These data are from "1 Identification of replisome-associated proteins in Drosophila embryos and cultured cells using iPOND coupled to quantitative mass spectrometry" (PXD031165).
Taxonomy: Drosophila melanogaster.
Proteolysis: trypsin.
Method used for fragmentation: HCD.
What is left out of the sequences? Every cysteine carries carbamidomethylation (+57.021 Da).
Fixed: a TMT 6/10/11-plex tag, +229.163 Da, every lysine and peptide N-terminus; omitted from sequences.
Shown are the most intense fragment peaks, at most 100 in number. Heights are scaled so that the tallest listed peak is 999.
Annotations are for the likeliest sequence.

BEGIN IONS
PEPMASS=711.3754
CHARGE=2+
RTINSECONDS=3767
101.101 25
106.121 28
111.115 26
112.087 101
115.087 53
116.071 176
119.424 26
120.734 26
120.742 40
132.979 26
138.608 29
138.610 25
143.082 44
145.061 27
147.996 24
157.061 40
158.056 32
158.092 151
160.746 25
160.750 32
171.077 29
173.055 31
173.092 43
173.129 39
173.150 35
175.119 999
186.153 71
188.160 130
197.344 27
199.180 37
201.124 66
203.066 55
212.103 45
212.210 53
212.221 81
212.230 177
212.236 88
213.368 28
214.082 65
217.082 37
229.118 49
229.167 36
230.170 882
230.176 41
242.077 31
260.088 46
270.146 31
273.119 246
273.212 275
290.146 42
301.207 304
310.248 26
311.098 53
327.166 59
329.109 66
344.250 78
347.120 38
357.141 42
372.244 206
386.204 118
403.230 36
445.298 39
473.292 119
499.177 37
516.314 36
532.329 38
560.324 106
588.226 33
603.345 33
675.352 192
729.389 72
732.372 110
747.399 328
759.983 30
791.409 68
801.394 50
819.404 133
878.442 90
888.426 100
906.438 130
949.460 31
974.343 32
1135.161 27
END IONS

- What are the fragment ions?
  y1 +R: 175.119
y2 +D: 290.146
y3 +L: 403.230
y4 +I: 516.314
y5 +S: 603.345
y7 +GS: 747.399
y9 +SD: 949.460
b1 +A: 301.207
b2 +A: 372.244
b3 +T: 473.292
b4 +S: 560.324
b5 +D: 675.352
b6 +G: 732.372
b7 +S: 819.404
b8 +S: 906.438
y1-NH3: 158.092
y2-NH3: 273.119
y3-NH3: 386.204
y7-H2O: 729.389
b7-H2O: 801.394
b8-H2O: 888.426
a1: 273.212
a2: 344.250
a3: 445.298
a4: 532.329
a7: 791.409
a8: 878.442
internal GS: 145.061
internal DG: 173.055
internal AT: 173.092
internal SI-CO: 173.129
internal SI: 201.124
internal SD: 203.066
internal LD: 229.118
internal SDG-H2O: 242.077
internal SDG: 260.088
internal SDGS: 347.120
R-NH3 immonium: 112.087
tag ion: 230.170

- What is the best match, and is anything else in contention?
  AATSDGSSILDR (0.99)

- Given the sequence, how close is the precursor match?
  theoretical_mz=711.3753; error=+0.1 ppm.

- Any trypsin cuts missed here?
  No.

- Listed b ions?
  b1, b2, b3, b4, b5, b6, b7 and b8.

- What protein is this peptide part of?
  COP9 signalosome complex subunit 4 (CSN4, Q9V345), residues 298 to 309.